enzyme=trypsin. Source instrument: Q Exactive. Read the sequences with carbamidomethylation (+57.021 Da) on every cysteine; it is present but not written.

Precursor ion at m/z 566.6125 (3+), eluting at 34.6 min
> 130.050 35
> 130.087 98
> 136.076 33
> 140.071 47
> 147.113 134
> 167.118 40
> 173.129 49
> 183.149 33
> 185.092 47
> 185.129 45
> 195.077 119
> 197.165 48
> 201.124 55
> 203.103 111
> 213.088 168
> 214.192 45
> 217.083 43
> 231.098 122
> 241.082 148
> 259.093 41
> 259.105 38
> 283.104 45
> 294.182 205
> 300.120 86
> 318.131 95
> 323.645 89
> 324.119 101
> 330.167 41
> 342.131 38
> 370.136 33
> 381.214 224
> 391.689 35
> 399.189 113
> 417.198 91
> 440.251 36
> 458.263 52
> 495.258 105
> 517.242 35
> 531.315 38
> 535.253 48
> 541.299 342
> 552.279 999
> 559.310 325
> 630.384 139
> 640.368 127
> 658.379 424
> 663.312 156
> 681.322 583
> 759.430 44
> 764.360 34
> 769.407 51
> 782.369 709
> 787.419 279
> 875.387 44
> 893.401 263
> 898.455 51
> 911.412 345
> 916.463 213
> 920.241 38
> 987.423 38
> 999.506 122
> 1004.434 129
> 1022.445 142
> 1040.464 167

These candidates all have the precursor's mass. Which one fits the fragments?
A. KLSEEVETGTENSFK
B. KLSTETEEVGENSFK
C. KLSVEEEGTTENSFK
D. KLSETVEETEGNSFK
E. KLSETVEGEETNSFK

Chosen: D (KLSETVEETEGNSFK). b and y ions matched in the spectrum: 8 for A, 6 for B, 4 for C, 15 for D and 10 for E.

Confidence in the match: 99%
Peak labels: 552.279 is y5, 782.369 is y7, 681.322 is y6, 658.379 is b6, 911.412 is y8, 541.299 is b5-H2O, 559.310 is b5, 787.419 is b7, 893.401 is y8-H2O, 381.214 is y3, 916.463 is b8, 294.182 is y2, 213.088 is int ET-H2O, 1040.464 is y9, 663.312 is y6-H2O, 241.082 is int EE-H2O, 1022.445 is y9-H2O, 630.384 is a6, 147.113 is y1, 640.368 is b6-H2O, 231.098 is int ET, 999.506 is b9-H2O, 203.103 is int ET-CO, 495.258 is y4, 130.087 is y1-NH3, 318.131 is int SET, 417.198 is int SETV, 300.120 is int SET-H2O, 201.124 is int LS, 458.263 is b4, 898.455 is b8-H2O, 769.407 is b7-H2O, 173.129 is int LS-CO, 535.253 is y5-NH3, 214.192 is a2, 759.430 is a7, 217.083 is int SE, 259.093 is int EE, 330.167 is int LSE, 531.315 is a5, 259.105 is int GNS, 440.251 is b4-H2O, 391.689 is y7++, 764.360 is y7-H2O